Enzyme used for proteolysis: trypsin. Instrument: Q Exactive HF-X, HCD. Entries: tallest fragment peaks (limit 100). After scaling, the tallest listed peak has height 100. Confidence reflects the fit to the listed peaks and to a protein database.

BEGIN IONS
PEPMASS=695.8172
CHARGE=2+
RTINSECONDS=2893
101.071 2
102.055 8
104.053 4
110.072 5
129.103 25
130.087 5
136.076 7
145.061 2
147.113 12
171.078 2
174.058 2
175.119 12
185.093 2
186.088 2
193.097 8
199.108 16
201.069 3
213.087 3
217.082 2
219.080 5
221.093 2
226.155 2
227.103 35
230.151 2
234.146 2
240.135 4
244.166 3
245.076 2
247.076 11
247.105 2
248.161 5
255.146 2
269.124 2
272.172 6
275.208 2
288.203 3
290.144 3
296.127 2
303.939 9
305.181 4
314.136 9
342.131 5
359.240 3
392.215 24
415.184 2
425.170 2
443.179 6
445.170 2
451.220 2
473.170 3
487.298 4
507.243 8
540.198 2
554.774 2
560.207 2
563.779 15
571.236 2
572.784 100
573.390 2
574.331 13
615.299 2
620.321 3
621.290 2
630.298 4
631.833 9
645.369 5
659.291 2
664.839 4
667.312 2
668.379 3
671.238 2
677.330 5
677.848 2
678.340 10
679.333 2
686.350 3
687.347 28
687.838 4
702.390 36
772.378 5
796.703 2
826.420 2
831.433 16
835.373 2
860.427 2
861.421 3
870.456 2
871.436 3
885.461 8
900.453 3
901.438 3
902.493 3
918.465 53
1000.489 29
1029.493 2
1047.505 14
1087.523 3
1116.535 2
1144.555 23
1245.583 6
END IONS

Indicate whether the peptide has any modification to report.
No, none.

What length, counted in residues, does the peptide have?
It contains 13 residues.

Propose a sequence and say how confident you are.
{"MDPESEGASQALR": "very high"}

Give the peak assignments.
101.071: imm. Q | 102.055: imm. E | 104.053: imm. M | 175.119: y1 | 185.093: internal DP-CO | 199.108: internal PE-CO | 213.087: internal DP | 217.082: internal ES | 219.080: a2 | 227.103: internal PE | 247.076: b2 | 288.203: y2 | 296.127: internal PES-H2O | 314.136: internal PES | 342.131: internal DPE | 359.240: y3 | 443.179: internal PESE | 451.220: y9-NH3(2+) | 473.170: b4 | 487.298: y4 | 560.207: b5 | 563.779: y11-H2O(2+) | 571.236: internal PESEGA | 572.784: y11(2+) | 574.331: y5 | 621.290: y12-H2O(2+) | 630.298: y12(2+) | 645.369: y6 | 671.238: b6-H2O | 702.390: y7 | 831.433: y8 | 900.453: y9-H2O | 901.438: y9-NH3 | 918.465: y9 | 1029.493: y10-H2O | 1047.505: y10 | 1144.555: y11
Further peaks fit a co-eluting peptide: ERVC[Carbamidomethyl]NLIDSGTK, 2+, precursor 696.35. Ions: 147.113: y1 | 248.161: y2 | 305.181: y3 | 392.215: y4 | 507.243: y5 | 659.291: b5 | 772.378: b6 | 885.461: b7 | 1000.489: b8 | 1087.523: b9 | 1245.583: b11